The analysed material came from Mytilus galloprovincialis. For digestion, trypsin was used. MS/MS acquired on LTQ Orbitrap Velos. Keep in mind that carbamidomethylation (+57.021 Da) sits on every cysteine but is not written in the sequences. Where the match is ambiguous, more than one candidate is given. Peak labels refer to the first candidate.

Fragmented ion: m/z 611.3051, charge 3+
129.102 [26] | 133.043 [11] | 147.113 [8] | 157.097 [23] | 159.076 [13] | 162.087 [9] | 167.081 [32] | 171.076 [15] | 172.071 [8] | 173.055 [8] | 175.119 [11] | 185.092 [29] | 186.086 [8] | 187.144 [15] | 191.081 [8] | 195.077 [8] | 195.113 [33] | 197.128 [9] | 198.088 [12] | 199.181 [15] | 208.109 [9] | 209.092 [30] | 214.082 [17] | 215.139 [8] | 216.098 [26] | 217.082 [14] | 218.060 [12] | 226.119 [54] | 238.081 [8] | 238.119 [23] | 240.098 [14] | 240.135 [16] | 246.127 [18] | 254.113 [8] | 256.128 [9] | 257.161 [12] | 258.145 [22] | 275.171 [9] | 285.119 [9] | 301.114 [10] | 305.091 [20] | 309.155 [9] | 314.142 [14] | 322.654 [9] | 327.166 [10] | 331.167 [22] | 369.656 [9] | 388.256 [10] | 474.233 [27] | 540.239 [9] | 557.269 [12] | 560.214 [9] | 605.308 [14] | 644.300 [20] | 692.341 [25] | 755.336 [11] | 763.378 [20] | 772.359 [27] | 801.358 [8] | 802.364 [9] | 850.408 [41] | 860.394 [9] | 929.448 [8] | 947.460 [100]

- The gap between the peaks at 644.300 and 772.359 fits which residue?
  Difference 128.059, in line with glutamine (Q) (residue mass 128.059).

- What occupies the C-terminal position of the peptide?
  It is lysine (K).

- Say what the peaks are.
  147.113: y1
275.171: y2
388.256: y3
605.308: y5
692.341: y6
763.378: y7
850.408: y8
947.460: y9
474.233: y9^2+
216.098: b2
644.300: b6
322.654: b6^2+
772.359: b7
129.102: y1-H2O
257.161: y2-H2O
258.145: y2-NH3
929.448: y9-H2O
198.088: b2-H2O
327.166: b3-NH3
314.142: b6-NH3^2+
755.336: b7-NH3
238.119: PSA-H2O internal
256.128: PSA internal
301.114: DGQ internal
305.091: SGC internal
560.214: PSASGC internal
133.043: Imm-C(cam)

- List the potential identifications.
  TNKDGQQLPSASGCLQK
P(correct): 99%
Next best: n/a

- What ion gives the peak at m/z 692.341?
  m/z: 692.341 | Ion: y6 | Description: the last 6 residues (SGCLQK), charge 1+

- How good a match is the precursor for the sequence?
  Calculation gives m/z 611.3037, hence an error of +2.2 ppm.

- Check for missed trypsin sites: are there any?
  No cut occurred after K3, so the count is 1.

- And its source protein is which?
  Uncharacterized protein (MGAL_10B052869, A0A8B6GX65), residues 209 to 225.